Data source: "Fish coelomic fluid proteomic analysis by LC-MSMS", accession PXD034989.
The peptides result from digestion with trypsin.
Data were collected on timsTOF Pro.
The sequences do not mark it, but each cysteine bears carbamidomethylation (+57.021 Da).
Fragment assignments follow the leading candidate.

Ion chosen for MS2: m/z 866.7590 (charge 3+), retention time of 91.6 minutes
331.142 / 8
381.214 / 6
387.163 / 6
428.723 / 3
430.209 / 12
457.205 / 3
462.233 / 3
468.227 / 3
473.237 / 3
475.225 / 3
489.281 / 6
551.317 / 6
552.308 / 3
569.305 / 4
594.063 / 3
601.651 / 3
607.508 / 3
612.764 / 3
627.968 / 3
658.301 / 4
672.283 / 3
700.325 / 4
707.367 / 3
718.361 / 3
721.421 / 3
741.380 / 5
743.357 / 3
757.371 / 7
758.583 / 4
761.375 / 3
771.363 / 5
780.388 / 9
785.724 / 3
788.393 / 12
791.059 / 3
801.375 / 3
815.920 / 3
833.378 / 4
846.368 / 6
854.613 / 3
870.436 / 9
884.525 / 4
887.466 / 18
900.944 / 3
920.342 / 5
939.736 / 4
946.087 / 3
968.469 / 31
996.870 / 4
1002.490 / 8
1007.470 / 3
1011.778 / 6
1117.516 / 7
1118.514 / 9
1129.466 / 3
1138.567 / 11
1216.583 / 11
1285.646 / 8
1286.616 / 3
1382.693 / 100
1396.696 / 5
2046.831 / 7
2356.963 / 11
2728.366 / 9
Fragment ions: y13 = 1382.69 | y9 = 968.47 | b9 = 887.47 | b8 = 788.39 | b12 = 1216.58 | y11 = 1138.57 | y7 = 780.39 | b9-NH3 = 870.44 | b11 isotope = 1118.51 | b10 = 1002.49 | y12 = 1285.65 | b11 = 1117.52 | y3 = 381.21 | y5 = 551.32 | b8-NH3 = 771.36 | y14++ = 741.38 | b7-NH3 = 700.33
Proposed sequence: AFLNAAEAVDDVPFGITSNDAVFSK (0.90)
PTMs: none; Elemental formula: C117H176N28O39; Calculated monoisotopic mass: 2597.2649 Da; Mass error: -3.8 ppm; Explained intensity: 56%